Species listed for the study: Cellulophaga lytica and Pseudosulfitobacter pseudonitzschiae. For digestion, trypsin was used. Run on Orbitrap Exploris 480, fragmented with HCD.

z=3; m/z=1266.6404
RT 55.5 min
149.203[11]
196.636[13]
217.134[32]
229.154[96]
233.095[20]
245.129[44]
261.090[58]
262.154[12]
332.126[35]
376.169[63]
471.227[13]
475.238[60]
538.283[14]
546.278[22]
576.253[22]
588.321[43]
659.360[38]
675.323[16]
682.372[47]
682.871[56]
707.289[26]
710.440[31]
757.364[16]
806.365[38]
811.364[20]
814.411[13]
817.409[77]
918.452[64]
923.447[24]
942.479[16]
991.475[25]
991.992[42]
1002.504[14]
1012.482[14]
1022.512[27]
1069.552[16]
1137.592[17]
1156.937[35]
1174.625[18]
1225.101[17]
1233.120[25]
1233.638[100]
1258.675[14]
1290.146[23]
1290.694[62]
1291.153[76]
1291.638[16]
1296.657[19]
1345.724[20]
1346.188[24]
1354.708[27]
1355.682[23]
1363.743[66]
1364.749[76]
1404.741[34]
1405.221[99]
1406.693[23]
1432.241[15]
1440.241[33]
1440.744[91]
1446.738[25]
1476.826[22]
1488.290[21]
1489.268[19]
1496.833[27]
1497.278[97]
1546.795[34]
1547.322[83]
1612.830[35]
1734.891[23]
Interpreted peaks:
* 710.440 = y5
* 1363.743 = y11
* 682.372 = y11(2+)
* 1476.826 = y12 +L
* 1233.120 = y21(2+)
* 1290.146 = y22(2+) +N
* 1404.741 = y24(2+) +TQ
* 1440.241 = y25(2+) +A
* 261.090 = b2 +ME
* 332.126 = b3 +A
* 576.253 = b5 +PF
* 707.289 = b6 +M
* 806.365 = b7 +V
* 1345.724 = y11-H2O
* 1488.290 = y26-NH3(2+)
* 233.095 = a2
* 376.169 = int. PFM
* 475.238 = int. PFMV
* 588.321 = int. PFMVL
* 659.360 = int. PFMVLA
* 682.871 = y11(2+) isotope
* 1364.749 = y11 isotope
* 1440.744 = y25(2+) isotope
Rank 1: MEAPFMVLATQNPIEQEGTYALPEAQLDRFLFK
Conf.: 90%
Runners-up: none
Calculated mass: 3796.8845 Da
Precursor mass error: +3.9 ppm
Intensity explained: 38%
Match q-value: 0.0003
Organism: Cellulophaga lytica
Observed mass: 3796.899 Da
Stretches of unproven order: M1-E2, P4-F5, T10-Q11, P13-A21, P23-D28, R29-K33